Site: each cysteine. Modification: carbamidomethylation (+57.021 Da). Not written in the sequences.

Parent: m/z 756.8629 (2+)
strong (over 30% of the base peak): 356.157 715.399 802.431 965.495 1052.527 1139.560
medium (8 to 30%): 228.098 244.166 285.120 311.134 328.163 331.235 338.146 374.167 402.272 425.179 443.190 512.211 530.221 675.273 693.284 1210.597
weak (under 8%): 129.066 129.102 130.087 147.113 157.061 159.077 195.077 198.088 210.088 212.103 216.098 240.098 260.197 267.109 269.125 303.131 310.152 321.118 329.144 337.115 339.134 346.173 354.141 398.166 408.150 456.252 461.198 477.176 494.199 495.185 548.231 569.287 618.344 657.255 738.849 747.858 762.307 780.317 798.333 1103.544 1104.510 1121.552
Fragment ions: {"802.431": "y8", "1139.560": "y11", "715.399": "y7", "965.495": "y9", "1052.527": "y10", "356.157": "b5-H2O", "1210.597": "y12", "285.120": "b4-H2O", "374.167": "b5", "443.190": "b6-H2O", "402.272": "y4", "693.284": "b8-H2O", "530.221": "b7-H2O", "331.235": "y3", "260.197": "y2", "147.113": "y1", "198.088": "b3-H2O", "461.198": "b6", "303.131": "b4", "780.317": "b9-H2O", "129.066": "b2", "1121.552": "y11-H2O", "216.098": "b3", "346.173": "a5", "747.858": "p-H2O^2", "548.231": "b7", "798.333": "b9", "159.077": "internal-SA", "130.087": "y1-NH3", "618.344": "y6", "129.102": "y1-H2O"}
Leading candidate: AGSSASSYSPSEAALK, 99%
PTMs: none
Formula: C63H101N17O26
Precursor mass error: +0.6 ppm
Backbone bonds with an ion: 13 of 15
Protein match: Mucin-20 (MUC20, Q8N307)
Protein positions: 567-582

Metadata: The sample under study is from Homo sapiens. Spectra were acquired by HCD fragmentation.